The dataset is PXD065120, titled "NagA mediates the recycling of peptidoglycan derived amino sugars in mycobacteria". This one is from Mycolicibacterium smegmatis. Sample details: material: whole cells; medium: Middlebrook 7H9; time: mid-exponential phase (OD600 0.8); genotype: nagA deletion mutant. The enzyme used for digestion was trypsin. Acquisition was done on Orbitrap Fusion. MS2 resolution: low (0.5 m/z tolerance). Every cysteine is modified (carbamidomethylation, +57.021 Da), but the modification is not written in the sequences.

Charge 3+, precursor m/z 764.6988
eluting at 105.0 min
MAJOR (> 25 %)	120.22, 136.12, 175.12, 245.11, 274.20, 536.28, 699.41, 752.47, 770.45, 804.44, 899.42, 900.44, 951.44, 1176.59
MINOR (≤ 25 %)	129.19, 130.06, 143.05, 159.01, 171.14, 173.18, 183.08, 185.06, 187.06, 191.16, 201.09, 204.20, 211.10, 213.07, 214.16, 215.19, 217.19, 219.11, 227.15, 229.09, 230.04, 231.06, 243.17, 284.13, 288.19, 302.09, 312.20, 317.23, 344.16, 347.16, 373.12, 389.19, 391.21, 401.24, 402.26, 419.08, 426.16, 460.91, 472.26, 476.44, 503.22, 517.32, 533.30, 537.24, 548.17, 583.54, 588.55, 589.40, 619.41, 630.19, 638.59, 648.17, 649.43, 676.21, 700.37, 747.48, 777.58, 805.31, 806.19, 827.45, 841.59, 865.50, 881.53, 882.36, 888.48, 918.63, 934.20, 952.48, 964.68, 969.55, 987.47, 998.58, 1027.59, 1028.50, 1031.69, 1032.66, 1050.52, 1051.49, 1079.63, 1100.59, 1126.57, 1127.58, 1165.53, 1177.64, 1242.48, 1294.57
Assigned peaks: 175.12 is y(1) +R | 274.20 is y(2) +V | 389.19 is y(3) +D | 536.28 is y(4) +F | 699.41 is y(5) +Y | 770.45 is y(6) +A | 899.42 is y(7) +E | 998.58 is y(8) +V | 1127.58 is y(9) +E | 1242.48 is y(10) +D | 347.16 is b(3) +KFA | 533.30 is b(5) +GE | 747.48 is b(7) +DV | 804.44 is b(8) +G | 951.44 is b(9) +F | 476.44 is b(9) 2+ | 1050.52 is b(10) +V | 1165.53 is b(11) +D | 583.54 is b(11) 2+ | 1294.57 is b(12) +E | 648.17 is b(6) or b(12) 2+ | 120.22 is F immonium | 136.12 is Y immonium | 537.24 is y(4) iso1 | 700.37 is y(5) iso1 | 805.31 is b(8) iso1 | 900.44 is y(7) iso1 | 1051.49 is b(10) iso1
Sequence: KFAGEDVGFVDEVEAYFDVR
Est. probability: 0.99
Modified residues: none; Calculated mass: 2291.0746 Da; Precursor mass error: -0.0 ppm; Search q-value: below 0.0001; Measured neutral mass: 2291.075 Da; Residues whose order the peaks leave open: K1-A3, G4-E5, D6-V7